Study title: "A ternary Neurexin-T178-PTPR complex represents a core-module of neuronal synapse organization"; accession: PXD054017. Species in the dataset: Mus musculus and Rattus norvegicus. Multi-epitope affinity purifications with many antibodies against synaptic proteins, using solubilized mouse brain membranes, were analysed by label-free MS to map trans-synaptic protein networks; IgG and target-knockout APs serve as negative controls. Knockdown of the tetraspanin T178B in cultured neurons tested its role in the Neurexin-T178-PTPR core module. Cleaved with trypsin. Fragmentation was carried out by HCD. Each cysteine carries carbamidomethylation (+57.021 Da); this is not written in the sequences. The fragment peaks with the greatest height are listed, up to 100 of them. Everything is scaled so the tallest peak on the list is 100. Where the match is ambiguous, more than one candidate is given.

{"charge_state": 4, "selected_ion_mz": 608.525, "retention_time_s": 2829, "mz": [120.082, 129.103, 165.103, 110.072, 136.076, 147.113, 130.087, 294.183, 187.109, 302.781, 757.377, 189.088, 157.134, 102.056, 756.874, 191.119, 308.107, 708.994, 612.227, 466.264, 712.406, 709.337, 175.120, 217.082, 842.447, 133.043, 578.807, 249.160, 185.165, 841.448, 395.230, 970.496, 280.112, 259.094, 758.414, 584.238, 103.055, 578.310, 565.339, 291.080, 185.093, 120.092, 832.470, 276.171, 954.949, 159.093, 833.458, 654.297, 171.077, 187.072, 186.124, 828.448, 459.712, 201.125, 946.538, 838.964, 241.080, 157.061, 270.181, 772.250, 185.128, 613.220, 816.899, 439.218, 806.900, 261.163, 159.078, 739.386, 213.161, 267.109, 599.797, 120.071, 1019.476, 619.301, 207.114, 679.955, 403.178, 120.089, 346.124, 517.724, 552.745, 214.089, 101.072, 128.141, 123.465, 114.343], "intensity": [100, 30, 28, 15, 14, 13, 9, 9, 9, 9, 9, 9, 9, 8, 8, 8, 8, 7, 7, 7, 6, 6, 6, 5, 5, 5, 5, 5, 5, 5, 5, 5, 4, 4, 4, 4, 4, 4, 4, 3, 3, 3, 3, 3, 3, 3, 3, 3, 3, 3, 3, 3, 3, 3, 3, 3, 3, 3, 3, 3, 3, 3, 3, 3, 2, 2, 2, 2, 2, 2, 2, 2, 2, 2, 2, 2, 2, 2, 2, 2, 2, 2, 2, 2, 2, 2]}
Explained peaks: 147.113 [y1 +K]; 294.183 [y2 +F]; 395.230 [y3 +T]; 466.264 [y4 +A]; 565.339 [y5 +V]; 712.406 [y6 +F]; 841.448 [y7 +E]; 970.496 [y8 +E]; 578.310 [y10^2+ +GK]; 756.874 [y13^2+ +PME]; 308.107 [b2 +FC]; 129.103 [y1-H2O]; 130.087 [y1-NH3]; 276.171 [y2-H2O]; 816.899 [y14-NH3^2+]; 280.112 [a2]; 346.124 [SEE internal]; 102.056 [immonium E]; 110.072 [immonium H]; 120.082 [immonium F]; 133.043 [immonium C(cam)]; 578.807 [y10^2+ isotope]; 757.377 [y13^2+ isotope]
Candidate: FCSEEEHPMEGKEEFVATFK
Assignment confidence: firm, 99%
Chemical formula: C107H155N25O36S2
Calculated mass: 2430.0508 Da
Cleavages seen: 11 of 19
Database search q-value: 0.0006
Precursor neutral mass: 2430.071 Da
Residues whose order the peaks leave open: F1-C2, S3-H7, P8-E10, G11-K12